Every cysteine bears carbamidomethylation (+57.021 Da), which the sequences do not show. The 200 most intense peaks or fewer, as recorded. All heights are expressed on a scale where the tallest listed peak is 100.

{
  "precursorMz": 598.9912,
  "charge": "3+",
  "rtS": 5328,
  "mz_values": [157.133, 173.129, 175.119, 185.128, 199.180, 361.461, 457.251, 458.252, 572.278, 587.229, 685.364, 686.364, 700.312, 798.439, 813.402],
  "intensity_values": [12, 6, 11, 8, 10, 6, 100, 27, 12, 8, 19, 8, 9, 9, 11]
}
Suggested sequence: LAPGDSTELLILDPQGR (prob. 90%)
Chemical formula: C78H131N21O27
Backbone bonds with an ion: 6 of 16
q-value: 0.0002
Order taken from the database: L1-A2, P3-L10, P14-G16
Peak labels: 175.119 [y1], 457.251 [y4], 572.278 [y5], 685.364 [y6], 798.439 [y7], 185.128 [b2], 157.133 [a2], 587.229 [int(PGDSTE)], 458.252 [y4 isotope], 686.364 [y6 isotope]

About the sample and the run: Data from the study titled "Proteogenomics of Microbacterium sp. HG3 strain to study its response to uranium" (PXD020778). Material from Microbacterium sp. was analysed. The sample was digested using trypsin. The spectra were recorded on Q Exactive HF.